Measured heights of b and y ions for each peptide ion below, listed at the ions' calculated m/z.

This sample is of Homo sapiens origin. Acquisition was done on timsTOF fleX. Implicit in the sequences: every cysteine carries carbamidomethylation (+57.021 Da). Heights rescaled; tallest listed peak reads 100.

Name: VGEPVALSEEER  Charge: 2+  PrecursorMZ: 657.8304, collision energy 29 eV
304.162	45	y2+
383.193	24	b4+
433.204	57	y3+
482.261	43	b5+
553.298	92	b6+
649.279	100	y5+
666.382	51	b7+
762.363	47	y6+
833.400	70	y7+
932.468	53	y8+
1029.521	11	y9+

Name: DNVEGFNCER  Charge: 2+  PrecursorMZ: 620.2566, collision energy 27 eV
329.146	32	b3+
458.188	45	b4+
464.192	30	y3+
578.235	41	y4+
662.278	41	b6+
725.304	22	y5+
776.321	16	b7+
782.325	100	y6+
911.368	47	y7+
1010.436	9	y8+

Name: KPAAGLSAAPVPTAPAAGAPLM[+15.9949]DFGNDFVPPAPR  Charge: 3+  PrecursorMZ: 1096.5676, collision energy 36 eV
537.314	100	y5+
538.335	28	b6+
636.383	7	y6+
696.404	9	b8+
736.417	25	b17++
764.928	28	b18++
767.441	15	b9+
783.451	20	y7+
800.446	23	b19++
844.909	43	y15++
864.494	25	b10+
880.427	21	y16++
898.478	7	y8+
963.562	15	b11+
1064.020	25	y21++
1069.542	4	y10+
1232.700	13	b14+
1253.126	18	b27++
1261.131	35	y25++
1376.194	18	b29++
1471.827	16	b17+
1508.766	19	b32++

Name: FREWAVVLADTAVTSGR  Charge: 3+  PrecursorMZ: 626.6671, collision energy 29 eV
444.740	74	b7++
519.289	35	y5+
590.326	67	y6+
594.833	100	y12++
644.838	74	b11++
690.336	59	b5+
691.373	10	y7+
789.404	57	b6+
806.400	73	y8+
877.437	69	y9+
888.473	85	b7+
990.521	86	y10+
1072.594	21	b9+
1359.706	62	b12+

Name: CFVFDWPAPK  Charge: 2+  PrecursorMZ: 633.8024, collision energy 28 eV
308.106	76	b2+
407.175	70	b3+
412.255	58	y4+
554.243	100	b4+
598.335	40	y5+
669.270	52	b5+
713.362	53	y6+
855.349	23	b6+
860.430	78	y7+
952.402	76	b7+
959.499	93	y8+
1023.439	53	b8+
1106.567	12	y9+